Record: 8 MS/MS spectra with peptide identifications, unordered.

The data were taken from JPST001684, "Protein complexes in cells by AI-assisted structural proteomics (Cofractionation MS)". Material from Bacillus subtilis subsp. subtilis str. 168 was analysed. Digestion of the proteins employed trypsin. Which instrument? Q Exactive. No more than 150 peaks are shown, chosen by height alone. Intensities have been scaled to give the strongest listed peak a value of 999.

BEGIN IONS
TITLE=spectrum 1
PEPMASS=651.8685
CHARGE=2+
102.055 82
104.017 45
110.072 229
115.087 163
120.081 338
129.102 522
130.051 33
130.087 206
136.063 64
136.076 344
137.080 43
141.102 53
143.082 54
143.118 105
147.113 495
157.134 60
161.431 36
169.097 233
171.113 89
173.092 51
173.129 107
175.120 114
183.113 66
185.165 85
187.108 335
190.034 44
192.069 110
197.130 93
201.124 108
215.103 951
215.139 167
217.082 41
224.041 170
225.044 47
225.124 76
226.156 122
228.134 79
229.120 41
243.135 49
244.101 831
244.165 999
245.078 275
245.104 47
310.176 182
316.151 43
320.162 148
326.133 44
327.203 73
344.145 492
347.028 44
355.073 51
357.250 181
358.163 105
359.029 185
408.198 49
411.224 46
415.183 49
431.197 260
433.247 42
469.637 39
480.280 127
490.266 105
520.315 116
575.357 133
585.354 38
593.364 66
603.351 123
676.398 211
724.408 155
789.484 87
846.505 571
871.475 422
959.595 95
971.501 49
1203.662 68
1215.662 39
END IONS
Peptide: VDELGLGVYLPK
Posterior probability: 99%
Bonds covered: 10 of 11; Protein match: NDP-glycosyltransferase YjiC (yjiC, O34539); Position in protein: 325-336; Measured neutral mass: 1301.722 Da; Order not fixed by the main ion series: G7-V8
Peak annotations: 102.055 = immonium E, 129.102 = y1-H2O, 130.087 = y1-NH3, 136.076 = immonium Y, 137.080 = immonium Y isotope, 143.118 = int(LG-CO), 147.113 = y1, 171.113 = int(LG), 187.108 = a2, 215.103 = b2, 215.139 = int(EL-CO), 217.082 = int(DE-CO), 225.124 = int(EL-H2O), 226.156 = y2-H2O, 228.134 = int(GLG), 243.135 = int(EL), 244.165 = y2, 245.078 = int(DE), 316.151 = a3, 320.162 = int(GVY), 326.133 = b3-H2O, 327.203 = int(GLGV), 344.145 = b3, 357.250 = y3, 358.163 = int(DEL), 415.183 = int(DELG), 433.247 = int(LGVY), 520.315 = y4, 676.398 = y6, 789.484 = y7, 846.505 = y8, 959.595 = y9, 1203.662 = y11

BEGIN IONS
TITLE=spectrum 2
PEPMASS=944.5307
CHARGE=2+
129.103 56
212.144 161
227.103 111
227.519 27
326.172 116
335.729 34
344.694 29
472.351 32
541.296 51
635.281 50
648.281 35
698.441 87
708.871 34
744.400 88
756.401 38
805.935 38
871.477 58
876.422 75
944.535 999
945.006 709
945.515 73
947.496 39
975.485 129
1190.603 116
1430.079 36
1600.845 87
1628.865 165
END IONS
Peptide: REGYELQVSKPEVIIK
Posterior probability: 90%
Bonds covered: 7 of 15; Protein match: Large ribosomal subunit assembly factor BipA (bipA, O07631); Position in protein: 377-392; Measured neutral mass: 1887.047 Da; Order not fixed by the main ion series: R1-E5, L6-Q7, S9-K10, P11-E12, V13-I14
Peak annotations: 129.103 = y1-H2O, 227.103 = int(PE), 326.172 = int(PEV), 472.351 = y4, 635.281 = b5, 698.441 = y6, 708.871 = b12 2+, 805.935 = b14-H2O 2+, 871.477 = b15 2+, 876.422 = b7, 944.535 = parent 2+, 947.496 = a8, 975.485 = b8, 1190.603 = b10, 1628.865 = b14

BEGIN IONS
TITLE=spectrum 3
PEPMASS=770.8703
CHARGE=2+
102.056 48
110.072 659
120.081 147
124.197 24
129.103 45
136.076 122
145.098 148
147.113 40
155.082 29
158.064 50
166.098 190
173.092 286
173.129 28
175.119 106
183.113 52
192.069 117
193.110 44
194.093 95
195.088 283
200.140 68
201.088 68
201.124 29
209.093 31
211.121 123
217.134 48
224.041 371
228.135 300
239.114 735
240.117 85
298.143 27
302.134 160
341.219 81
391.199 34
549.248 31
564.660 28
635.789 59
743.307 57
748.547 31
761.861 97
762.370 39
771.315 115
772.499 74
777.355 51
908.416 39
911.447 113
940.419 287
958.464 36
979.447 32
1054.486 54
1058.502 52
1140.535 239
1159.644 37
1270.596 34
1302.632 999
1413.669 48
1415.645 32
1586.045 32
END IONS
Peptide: TAEVSIYIDEAC[+71.0371]R
Posterior probability: 90%
Protein match: Putative phosphinothricin acetyltransferase YwnH (ywnH, P71043); Position in protein: 80-92; Measured neutral mass: 1539.726 Da
Peak annotations: 102.056 = immonium E, 136.076 = immonium Y, 145.098 = a2, 155.082 = b2-H2O, 173.092 = b2, 175.119 = y1, 302.134 = b3, 549.248 = y4, 761.861 = parent-H2O 2+, 777.355 = y6, 940.419 = y7, 1140.535 = y9

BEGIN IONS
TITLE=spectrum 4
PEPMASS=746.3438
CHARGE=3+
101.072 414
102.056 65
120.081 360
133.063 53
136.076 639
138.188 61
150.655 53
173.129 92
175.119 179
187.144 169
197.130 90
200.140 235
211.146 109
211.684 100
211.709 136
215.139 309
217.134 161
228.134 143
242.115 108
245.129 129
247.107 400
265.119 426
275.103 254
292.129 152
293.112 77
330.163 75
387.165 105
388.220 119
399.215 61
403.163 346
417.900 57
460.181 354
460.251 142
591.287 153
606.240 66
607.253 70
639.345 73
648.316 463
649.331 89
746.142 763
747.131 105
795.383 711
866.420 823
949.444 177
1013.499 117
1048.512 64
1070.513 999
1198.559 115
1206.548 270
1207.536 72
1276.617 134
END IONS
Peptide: MAGFDPKEYQGFAFGMGVER
Posterior probability: 90%
Bonds covered: 9 of 19; Protein match: Phenylalanine--tRNA ligase alpha subunit (pheS, P17921); Position in protein: 297-316; Measured neutral mass: 2236.010 Da; Order not fixed by the main ion series: M1-Y9, G17-E19
Peak annotations: 101.072 = immonium Q, 102.056 = immonium E, 120.081 = immonium F, 136.076 = immonium Y, 175.119 = y1, 265.119 = int(EY-CO), 275.103 = int(EY-H2O), 292.129 = int(YQ), 293.112 = int(EY), 460.251 = y4, 591.287 = y5, 648.316 = y6, 795.383 = y7, 866.420 = y8, 1013.499 = y9, 1070.513 = y10, 1198.559 = y11

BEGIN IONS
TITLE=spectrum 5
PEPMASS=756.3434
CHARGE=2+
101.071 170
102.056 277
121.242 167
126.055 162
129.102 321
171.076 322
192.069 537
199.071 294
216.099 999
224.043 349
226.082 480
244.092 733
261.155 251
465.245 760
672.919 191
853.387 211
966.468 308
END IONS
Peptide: NESSQLDC[+71.0371]VGFNK
Posterior probability: 90%
Protein match: Single-stranded-DNA-specific exonuclease RecJ (recJ, O32044); Position in protein: 511-523; Measured neutral mass: 1510.672 Da
Peak annotations: 101.071 = immonium Q, 102.056 = immonium E, 129.102 = y1-H2O, 216.099 = a2, 226.082 = b2-H2O, 244.092 = b2, 261.155 = y2, 465.245 = y4, 853.387 = y7, 966.468 = y8

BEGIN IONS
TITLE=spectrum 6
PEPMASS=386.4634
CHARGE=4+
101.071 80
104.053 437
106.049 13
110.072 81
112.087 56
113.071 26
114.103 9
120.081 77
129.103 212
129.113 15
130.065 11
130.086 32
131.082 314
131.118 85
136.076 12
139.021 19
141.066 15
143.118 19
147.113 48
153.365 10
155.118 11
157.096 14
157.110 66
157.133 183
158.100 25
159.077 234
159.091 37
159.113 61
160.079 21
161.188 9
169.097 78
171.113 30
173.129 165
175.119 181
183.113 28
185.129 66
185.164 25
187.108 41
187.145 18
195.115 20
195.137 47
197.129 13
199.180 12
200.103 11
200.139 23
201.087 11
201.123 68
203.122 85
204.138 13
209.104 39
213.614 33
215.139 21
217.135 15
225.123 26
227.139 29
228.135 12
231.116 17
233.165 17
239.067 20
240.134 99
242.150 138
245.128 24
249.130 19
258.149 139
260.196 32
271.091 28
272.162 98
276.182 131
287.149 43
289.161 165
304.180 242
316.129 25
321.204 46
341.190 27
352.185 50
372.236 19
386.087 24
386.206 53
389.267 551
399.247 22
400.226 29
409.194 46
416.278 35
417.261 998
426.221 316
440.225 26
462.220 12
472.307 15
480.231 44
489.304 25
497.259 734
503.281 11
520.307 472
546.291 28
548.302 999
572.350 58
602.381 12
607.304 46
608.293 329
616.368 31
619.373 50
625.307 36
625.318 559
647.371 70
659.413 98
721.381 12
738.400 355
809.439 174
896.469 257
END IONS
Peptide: RFIMVSALQAHNR
Posterior probability: 99%
Bonds covered: 11 of 12; Protein match: Uncharacterized sugar epimerase YhfK (yhfK, O07609); Position in protein: 107-119; Measured neutral mass: 1541.824 Da; Order not fixed by the main ion series: R1-F2
Peak annotations: 101.071 = immonium Q, 104.053 = immonium M, 110.072 = immonium H, 112.087 = immonium R-NH3, 120.081 = immonium F, 129.113 = a1, 131.082 = int(SA-CO), 141.066 = int(SA-H2O), 157.110 = y1-H2O, 157.133 = int(AL-CO), 159.077 = int(SA), 159.113 = int(VS-CO), 160.079 = int(SA) isotope, 169.097 = int(VS-H2O), 175.119 = y1, 185.129 = int(AL), 187.108 = int(VS), 200.103 = int(QA), 203.122 = int(MV-CO), 209.104 = int(AH), 213.614 = y3 2+, 231.116 = int(MV), 242.150 = int(LQ), 249.130 = y4 2+, 272.162 = int(SAL), 276.182 = a2, 287.149 = b2-NH3, 289.161 = y2, 304.180 = b2, 389.267 = a3, 399.247 = b3-H2O, 409.194 = y3-NH3, 417.261 = b3, 426.221 = y3, 440.225 = y8-NH3 2+, 480.231 = y4-NH3, 497.259 = y4, 520.307 = a4, 548.302 = b4, 608.293 = y5-NH3, 619.373 = a5, 625.318 = y5, 647.371 = b5, 721.381 = y6-NH3, 738.400 = y6, 809.439 = y7, 896.469 = y8

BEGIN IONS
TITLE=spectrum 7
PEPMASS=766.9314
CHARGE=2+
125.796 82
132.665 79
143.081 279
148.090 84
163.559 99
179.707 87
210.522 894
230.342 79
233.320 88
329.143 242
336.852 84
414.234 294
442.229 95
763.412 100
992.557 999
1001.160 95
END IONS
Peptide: AAEGIVPEHVLNRK
Posterior probability: 90%
Bonds covered: 4 of 13; Protein match: Asparagine synthetase [glutamine-hydrolyzing] 1 (asnB, P54420); Position in protein: 530-543; Measured neutral mass: 1531.848 Da; Order not fixed by the main ion series: E3-G4, P7-K14
Peak annotations: 143.081 = b2, 329.143 = b4, 414.234 = a5, 442.229 = b5, 992.557 = y8

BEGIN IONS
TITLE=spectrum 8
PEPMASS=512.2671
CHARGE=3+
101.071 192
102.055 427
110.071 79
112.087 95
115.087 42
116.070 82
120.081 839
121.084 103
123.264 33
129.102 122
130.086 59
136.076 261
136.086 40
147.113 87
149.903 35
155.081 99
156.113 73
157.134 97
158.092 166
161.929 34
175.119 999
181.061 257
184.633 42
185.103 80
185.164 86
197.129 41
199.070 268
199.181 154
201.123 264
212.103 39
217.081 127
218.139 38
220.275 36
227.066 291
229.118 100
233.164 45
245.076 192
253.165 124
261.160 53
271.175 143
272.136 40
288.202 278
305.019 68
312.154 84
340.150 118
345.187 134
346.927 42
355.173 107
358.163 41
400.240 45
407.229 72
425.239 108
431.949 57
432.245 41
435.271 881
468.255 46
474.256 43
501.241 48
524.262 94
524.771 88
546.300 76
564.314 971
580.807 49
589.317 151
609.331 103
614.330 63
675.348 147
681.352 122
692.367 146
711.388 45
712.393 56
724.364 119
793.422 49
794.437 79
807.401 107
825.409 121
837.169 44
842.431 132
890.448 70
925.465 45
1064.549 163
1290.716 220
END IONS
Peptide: EDLIRDTQEFLR
Posterior probability: 99%
Bonds covered: 9 of 11; Protein match: Putative dipeptidase YtjP (ytjP, O34944); Position in protein: 12-23; Measured neutral mass: 1533.779 Da; Order not fixed by the main ion series: E1-D2, R5-D6
Peak annotations: 101.071 = immonium Q, 102.055 = a1, 112.087 = immonium R-NH3, 120.081 = immonium F, 121.084 = immonium F isotope, 158.092 = y1-NH3, 175.119 = y1, 201.123 = int(DL-CO), 217.081 = a2, 218.139 = y3 2+, 227.066 = b2-H2O, 229.118 = int(DL), 233.164 = int(FL-CO), 245.076 = b2, 261.160 = int(FL), 271.175 = y2-NH3, 272.136 = int(RD), 288.202 = y2, 340.150 = b3-H2O, 358.163 = b3, 435.271 = y3, 501.241 = int(RDTQ), 524.262 = y8-NH3 2+, 546.300 = y4-H2O, 564.314 = y4, 580.807 = y9-NH3 2+, 589.317 = y9 2+, 609.331 = b5-H2O, 675.348 = y5-NH3, 692.367 = y5, 724.364 = b6-H2O, 793.422 = y6, 825.409 = b7-H2O, 1064.549 = y8, 1290.716 = y10